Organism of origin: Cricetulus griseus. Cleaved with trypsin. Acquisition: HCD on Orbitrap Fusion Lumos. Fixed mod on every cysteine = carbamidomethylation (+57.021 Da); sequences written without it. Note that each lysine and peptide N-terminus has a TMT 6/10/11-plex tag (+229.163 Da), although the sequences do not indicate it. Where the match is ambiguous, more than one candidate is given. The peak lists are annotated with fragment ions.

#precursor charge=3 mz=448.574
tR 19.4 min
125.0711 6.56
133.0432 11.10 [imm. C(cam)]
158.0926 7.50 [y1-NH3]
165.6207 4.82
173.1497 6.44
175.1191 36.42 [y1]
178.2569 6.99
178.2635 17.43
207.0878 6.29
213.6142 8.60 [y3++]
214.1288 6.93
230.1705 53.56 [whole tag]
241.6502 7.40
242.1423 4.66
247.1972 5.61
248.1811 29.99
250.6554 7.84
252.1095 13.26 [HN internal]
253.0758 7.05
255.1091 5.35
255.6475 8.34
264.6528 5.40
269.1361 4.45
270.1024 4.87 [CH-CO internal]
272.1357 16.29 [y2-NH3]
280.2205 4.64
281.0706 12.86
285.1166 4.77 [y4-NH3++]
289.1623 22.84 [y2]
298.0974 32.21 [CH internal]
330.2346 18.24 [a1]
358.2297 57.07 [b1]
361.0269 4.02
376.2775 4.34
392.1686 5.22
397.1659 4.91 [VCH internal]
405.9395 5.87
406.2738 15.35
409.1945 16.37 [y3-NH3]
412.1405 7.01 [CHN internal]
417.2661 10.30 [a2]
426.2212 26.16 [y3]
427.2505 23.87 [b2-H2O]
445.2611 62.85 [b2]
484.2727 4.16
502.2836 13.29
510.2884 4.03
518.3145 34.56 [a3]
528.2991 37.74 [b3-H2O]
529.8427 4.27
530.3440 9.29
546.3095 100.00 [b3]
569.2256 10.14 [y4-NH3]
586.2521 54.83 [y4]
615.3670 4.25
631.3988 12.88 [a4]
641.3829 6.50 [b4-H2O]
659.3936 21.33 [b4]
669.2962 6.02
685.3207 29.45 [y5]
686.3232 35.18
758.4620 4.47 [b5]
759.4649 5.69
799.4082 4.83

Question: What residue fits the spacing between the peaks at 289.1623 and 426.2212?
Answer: Taking the difference yields 137.0589, in agreement with histidine (H), residue mass 137.0589.

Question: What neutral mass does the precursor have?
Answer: Multiplying (m/z − 1.00728) by 3 gives a neutral mass of 1342.700 Da.

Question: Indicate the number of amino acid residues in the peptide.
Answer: Length: 9 residues.

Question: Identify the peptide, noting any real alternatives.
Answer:
1. QSTIVCHNR (high)

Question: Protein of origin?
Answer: DNA damage-binding protein 1 (Ddb1, A0A9J7FL88), residues 267 to 275.